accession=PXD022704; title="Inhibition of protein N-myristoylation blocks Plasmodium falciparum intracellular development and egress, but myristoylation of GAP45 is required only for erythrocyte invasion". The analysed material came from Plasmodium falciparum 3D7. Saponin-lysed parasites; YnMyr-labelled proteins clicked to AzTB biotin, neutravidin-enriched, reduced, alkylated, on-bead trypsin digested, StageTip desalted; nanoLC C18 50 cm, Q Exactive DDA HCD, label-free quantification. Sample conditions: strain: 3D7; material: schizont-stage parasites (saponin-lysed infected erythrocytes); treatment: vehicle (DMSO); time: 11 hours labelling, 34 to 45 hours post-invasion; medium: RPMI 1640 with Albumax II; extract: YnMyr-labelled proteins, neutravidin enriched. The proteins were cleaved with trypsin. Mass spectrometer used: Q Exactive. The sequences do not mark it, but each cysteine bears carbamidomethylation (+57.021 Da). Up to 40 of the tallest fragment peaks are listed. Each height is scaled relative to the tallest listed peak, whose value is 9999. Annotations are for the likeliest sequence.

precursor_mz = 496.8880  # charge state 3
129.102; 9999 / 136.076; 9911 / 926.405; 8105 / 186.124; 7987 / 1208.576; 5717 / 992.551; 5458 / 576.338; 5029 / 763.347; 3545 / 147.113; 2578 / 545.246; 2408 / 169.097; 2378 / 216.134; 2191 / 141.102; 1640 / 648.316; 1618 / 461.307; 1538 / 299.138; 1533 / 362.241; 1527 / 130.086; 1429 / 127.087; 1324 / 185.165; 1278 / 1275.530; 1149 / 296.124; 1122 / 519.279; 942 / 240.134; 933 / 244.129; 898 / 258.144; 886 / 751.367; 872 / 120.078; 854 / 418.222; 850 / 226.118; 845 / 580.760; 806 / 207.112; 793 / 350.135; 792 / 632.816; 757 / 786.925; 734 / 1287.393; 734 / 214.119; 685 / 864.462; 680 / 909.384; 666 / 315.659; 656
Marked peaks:
m/z 147.11: y1
m/z 519.28: y4
m/z 648.32: y5
m/z 763.35: y6
m/z 926.41: y7
m/z 545.25: y8^2+
m/z 580.76: y9^2+
m/z 1275.53: y10
m/z 214.12: b2
m/z 129.10: y1-H2O
m/z 130.09: y1-NH3
m/z 258.14: y2-H2O
m/z 315.66: y5-H2O^2+
m/z 909.38: y7-NH3
m/z 186.12: a2
m/z 216.13: DK-CO internal
m/z 244.13: DK internal
m/z 350.14: DAY internal
m/z 136.08: imm Y
Possible peptides:
  NVDAYYDEDKEK (secure)
Formula: C64H93N15O26
Calculated monoisotopic mass: 1487.6416 Da
Cleavages seen: 8 of 11
Taxon: Plasmodium falciparum
Residues the ladder does not order: N1-V2, D9-E11